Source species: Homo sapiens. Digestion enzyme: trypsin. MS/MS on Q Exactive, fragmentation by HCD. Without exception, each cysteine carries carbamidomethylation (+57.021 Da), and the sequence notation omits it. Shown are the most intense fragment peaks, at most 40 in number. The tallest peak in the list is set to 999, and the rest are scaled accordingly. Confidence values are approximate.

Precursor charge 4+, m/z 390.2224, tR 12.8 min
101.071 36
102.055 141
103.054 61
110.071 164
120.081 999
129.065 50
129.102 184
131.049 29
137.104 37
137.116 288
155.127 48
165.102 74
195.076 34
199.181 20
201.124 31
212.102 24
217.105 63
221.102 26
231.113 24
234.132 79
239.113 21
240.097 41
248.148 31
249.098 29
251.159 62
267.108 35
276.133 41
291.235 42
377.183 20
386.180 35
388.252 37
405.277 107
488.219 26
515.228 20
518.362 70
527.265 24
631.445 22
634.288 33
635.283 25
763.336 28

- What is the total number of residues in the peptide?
  The peptide has 12 residues.

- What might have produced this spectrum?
  FQQEK[+8.0142]EELINK[+8.0142]K[+8.0142]
Reliability: very high

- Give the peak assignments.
  101.071 = immonium Q; 102.055 = immonium E; 120.081 = immonium F; 137.116 = y1-H2O; 155.127 = y1; 251.159 = internal-NK[+8.0142]; 276.133 = b2; 291.235 = y2; 386.180 = b3-H2O; 388.252 = y3-NH3; 405.277 = y3; 515.228 = b4-H2O; 518.362 = y4; 631.445 = y5